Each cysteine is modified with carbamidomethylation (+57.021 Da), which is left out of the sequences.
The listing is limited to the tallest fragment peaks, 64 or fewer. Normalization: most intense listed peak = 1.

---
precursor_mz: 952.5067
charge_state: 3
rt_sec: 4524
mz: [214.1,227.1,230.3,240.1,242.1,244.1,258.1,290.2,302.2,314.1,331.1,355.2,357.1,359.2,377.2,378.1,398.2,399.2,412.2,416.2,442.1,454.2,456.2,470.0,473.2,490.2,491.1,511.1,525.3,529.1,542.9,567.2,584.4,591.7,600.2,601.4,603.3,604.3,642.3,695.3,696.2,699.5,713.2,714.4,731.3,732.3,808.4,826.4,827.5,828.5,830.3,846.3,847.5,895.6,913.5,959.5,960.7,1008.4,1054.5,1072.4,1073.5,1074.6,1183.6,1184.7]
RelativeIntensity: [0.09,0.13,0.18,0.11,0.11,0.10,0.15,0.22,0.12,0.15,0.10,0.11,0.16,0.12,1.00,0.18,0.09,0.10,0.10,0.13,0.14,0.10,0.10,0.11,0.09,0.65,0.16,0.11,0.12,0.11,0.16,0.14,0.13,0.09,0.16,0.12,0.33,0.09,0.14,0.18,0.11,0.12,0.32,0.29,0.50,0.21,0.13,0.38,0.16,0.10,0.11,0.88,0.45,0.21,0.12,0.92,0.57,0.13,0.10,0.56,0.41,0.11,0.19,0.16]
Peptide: ALEQTGLISLTNDEGLQLLDQILSDR
P(correct): 99%
Formula: C122H207N33O45
Explained intensity: 63%
Bonds covered: 14 of 25
Species: Bacillus subtilis
Stretches of unproven order: A1-E3, T5-G6, L10-Q17, D25-R26
Explained peaks: y2 at 290.2, y5++ at 302.2, b3 at 314.1, y3 at 377.2, y3 iso1 at 378.1, b4 at 442.1, y4-NH3 at 473.2, y4 at 490.2, y4 iso1 at 491.1, b6 at 600.2, y5 at 603.3, y5 iso1 at 604.3, b7-H2O at 695.3, b7 at 713.2, y6 at 731.3, y6 iso1 at 732.3, b8-H2O or y14++ at 808.4, b8 at 826.4, b8 iso1 at 827.5, y7 at 846.3, y7 iso1 at 847.5, b9 at 913.5, y8 at 959.5, y9 at 1072.4, y9 iso1 at 1073.5, b22++ or y10-NH3 at 1183.6

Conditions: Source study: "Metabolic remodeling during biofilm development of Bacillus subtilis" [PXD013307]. The sample originates from Bacillus subtilis subsp. subtilis NCIB 3610 = ATCC 6051 = DSM 10. Sample conditions: strain: NCIB 3610; material: pellicle biofilm cells; time: 32 h. The peptides come from proteins digested with trypsin. The fragmentation method was HCD. MS2 resolution: low (0.5 m/z tolerance).